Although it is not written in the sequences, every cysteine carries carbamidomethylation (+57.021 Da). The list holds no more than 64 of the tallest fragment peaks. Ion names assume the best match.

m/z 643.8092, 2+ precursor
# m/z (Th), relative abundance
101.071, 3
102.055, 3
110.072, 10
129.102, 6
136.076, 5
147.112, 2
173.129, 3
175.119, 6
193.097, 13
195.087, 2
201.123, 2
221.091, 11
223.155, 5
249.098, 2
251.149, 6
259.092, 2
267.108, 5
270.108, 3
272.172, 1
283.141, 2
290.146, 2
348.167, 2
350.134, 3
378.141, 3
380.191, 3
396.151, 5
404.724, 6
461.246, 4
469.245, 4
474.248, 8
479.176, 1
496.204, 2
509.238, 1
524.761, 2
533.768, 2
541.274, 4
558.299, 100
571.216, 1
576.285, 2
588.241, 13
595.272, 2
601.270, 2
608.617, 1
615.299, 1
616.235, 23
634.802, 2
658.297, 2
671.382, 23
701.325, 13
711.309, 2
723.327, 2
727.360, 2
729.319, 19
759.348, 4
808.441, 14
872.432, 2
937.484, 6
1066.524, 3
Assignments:
y1	175.119
y4	461.246
y5	558.299
y6	671.382
y7	808.441
y7^2	404.724
y8	937.484
y8^2	469.245
y9	1066.524
y9^2	533.768
y10^2	615.299
b2	221.091
b3	350.134
b4	479.176
b5	616.235
b6	729.319
y5-17	541.274
y9-18^2	524.761
b6-18	711.309
a2	193.097
a5	588.241
a6	701.325
precursor-18^2	634.802
int(HI-28)	223.155
int(EH-18)	249.098
int(HI)	251.149
int(EE)	259.092
int(EH)	267.108
int(PGQ)	283.141
int(EEH-18)	378.141
int(EHI)	380.191
int(EEH)	396.151
int(EEHI)	509.238
imm. Q	101.071
imm. E	102.055
imm. H	110.072
imm. Y	136.076
Likeliest peptide: GYEEHIPGQTR
Est. probability: 0.99
Modified residues: none
Error: -1.0 ppm
From protein: Clustered mitochondria protein homolog (CLUH, O75153)
Residues whose order the peaks leave open: G8-T10

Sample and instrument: The sample is from Homo sapiens. Experimental condition: run type: fraction series; strain: Hep3B; material: cells; health: hepatocellular carcinoma; method: Q Exactive, data-dependent LC-MS/MS; fraction: fraction 20. Fragmentation | HCD.